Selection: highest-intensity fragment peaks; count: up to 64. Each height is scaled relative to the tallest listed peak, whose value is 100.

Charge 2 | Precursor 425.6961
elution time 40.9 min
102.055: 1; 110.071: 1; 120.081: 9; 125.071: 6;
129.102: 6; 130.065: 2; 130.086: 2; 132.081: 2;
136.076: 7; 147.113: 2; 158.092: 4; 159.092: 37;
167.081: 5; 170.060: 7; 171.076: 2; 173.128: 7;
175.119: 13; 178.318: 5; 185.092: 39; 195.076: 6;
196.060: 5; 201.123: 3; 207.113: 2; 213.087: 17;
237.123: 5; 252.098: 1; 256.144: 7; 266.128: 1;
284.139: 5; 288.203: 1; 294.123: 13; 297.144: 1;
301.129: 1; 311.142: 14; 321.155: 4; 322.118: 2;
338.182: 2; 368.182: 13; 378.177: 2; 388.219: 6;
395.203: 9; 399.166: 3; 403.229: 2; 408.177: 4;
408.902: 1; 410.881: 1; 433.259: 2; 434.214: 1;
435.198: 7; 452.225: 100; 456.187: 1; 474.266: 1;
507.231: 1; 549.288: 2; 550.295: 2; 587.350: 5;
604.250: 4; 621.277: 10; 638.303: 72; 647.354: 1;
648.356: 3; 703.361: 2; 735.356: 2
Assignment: DPWGGYR
Est. probability: 99%
Mods: none
Calculated monoisotopic mass: 849.3770 Da
Error: +0.8 ppm
Fragment ions:
136.076: Y immonium
158.092: y1-NH3
159.092: W immonium
175.119: y1
185.092: a2
195.076: b2-H2O
213.087: b2
256.144: internal PW-CO
284.139: internal PW
301.129: internal WGG
311.142: y5-NH3++
321.155: y2-NH3
338.182: y2
368.182: y6++
378.177: y3-NH3
395.203: y3
399.166: b3
434.214: y4-H2O
435.198: y4-NH3
452.225: y4
456.187: b4
621.277: y5-NH3
638.303: y5
735.356: y6

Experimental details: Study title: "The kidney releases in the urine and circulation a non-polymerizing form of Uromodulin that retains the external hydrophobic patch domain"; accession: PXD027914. The sample: organism: Homo sapiens; method: Orbitrap Fusion Lumos, trypsin digest, EThcD. The digesting enzyme was trypsin. Ion dissociation was performed by HCD.